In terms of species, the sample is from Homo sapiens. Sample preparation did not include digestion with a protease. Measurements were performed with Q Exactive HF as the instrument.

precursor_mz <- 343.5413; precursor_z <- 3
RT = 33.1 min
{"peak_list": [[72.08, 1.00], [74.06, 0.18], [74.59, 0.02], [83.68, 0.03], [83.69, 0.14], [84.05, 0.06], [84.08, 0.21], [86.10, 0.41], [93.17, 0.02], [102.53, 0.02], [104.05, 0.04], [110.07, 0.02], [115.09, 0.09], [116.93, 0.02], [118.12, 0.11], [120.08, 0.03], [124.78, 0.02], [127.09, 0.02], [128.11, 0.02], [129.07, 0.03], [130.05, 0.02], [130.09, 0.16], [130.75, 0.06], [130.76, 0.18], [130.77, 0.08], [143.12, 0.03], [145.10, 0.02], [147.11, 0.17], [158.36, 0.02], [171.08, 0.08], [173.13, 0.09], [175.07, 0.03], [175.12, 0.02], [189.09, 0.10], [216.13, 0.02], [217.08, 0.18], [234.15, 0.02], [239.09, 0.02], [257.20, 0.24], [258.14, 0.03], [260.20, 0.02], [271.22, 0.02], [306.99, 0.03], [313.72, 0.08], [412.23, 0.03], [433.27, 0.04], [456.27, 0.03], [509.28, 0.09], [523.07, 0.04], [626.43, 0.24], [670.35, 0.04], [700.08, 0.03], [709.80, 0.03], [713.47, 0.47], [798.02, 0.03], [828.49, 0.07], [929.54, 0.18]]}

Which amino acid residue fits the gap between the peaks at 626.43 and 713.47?
The gap is 87.04, which matches serine (S), residue mass 87.03.

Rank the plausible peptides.
VTDSPRILK
ID confidence: firm, 99%
Also possible: none found

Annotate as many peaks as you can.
[(72.08, "immonium V"), (713.47, "y6"), (86.10, "immonium L/I"), (626.43, "y5"), (84.08, "immonium K-NH3"), (74.06, "y1++"), (217.08, "int TD"), (929.54, "y8"), (147.11, "y1"), (130.09, "y1-NH3"), (189.09, "int TD-CO"), (173.13, "a2"), (313.72, "y5++"), (828.49, "y7"), (456.27, "y8-H2O++"), (260.20, "y2")]